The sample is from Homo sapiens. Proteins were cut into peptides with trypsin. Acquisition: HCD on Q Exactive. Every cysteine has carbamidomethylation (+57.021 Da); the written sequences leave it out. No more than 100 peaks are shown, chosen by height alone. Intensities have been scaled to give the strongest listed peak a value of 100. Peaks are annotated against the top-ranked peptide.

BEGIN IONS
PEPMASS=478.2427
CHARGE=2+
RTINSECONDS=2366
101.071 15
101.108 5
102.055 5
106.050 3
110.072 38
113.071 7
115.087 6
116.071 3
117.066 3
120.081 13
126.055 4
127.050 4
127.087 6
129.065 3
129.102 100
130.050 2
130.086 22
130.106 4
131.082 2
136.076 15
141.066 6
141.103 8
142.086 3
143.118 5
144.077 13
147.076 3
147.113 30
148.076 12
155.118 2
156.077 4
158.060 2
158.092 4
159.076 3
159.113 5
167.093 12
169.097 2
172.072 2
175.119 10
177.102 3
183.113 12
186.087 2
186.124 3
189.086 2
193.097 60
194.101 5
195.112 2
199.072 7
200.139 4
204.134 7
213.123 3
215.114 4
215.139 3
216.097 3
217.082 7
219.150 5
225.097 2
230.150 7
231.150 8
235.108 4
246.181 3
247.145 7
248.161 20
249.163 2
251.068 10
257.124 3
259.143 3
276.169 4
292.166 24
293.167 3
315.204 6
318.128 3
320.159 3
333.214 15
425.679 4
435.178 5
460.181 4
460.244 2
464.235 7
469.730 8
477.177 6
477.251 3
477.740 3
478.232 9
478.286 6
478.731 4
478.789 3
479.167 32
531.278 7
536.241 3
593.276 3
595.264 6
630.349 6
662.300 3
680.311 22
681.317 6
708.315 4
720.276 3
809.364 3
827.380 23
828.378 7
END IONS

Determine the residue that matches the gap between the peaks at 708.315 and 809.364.
gap=101.049; residue=threonine (T); residue mass=101.048

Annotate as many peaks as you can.
147.113 y1 +K, 248.161 y2 +T, 464.235 y4 +SE, 593.276 y5 +E, 680.311 y6 +S, 827.380 y7 +F, 276.169 b2 +KF, 708.315 b6, 809.364 b7 +T, 129.102 y1-H2O, 130.086 y1-NH3, 230.150 y2-H2O, 662.300 y6-H2O, 259.143 b2-NH3, 101.108 a1, 469.730 precursor-NH3++, 318.128 int. SET, 102.055 immonium E, 120.081 immonium F, 130.106 y1-H2O isotope, 249.163 y2 isotope, 681.317 y6 isotope, 828.378 y7 isotope

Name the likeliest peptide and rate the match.
1. KFSESETK (99%)

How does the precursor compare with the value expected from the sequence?
The calculated m/z equals 478.2402; accordingly, the error equals +5.2 ppm.

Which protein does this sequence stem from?
Serpin B5 (SERPINB5, P36952), residues 174 to 181.

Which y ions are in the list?
y1, y2, y4, y5, y6 and y7.